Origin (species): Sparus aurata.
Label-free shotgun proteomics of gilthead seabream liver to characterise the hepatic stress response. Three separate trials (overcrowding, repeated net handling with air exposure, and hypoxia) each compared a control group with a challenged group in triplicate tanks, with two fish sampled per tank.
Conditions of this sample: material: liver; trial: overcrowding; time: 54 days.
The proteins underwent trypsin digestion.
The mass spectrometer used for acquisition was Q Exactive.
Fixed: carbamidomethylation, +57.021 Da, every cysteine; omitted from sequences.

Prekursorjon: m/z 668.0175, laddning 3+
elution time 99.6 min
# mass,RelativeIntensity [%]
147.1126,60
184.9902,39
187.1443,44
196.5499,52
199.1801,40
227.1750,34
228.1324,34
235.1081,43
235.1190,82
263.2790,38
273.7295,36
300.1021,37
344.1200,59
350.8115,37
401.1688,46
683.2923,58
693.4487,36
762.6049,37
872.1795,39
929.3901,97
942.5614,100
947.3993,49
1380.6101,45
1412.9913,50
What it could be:
  HPNYNGYTINNDILLIK, 0.90
Chemical formula: C91H140N24O27 | Theoretical neutral mass: 2001.0320 Da | Precursor mass error: -0.7 ppm | Explained intensity: 55% | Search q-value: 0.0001 | Neutral mass: 2001.031 Da | Order not fixed by the main ion series: H1-P2, N3-G6, Y7-T8, N10-L14
Labelled peaks: 147.1126 (y1) | 187.1443 (y3++) | 199.1801 (internal-IL-CO) | 227.1750 (internal-IL) | 228.1324 (internal-IN) | 235.1190 (b2) | 344.1200 (internal-NND) | 683.2923 (b6) | 929.3901 (b8-H2O) | 942.5614 (y8) | 947.3993 (b8)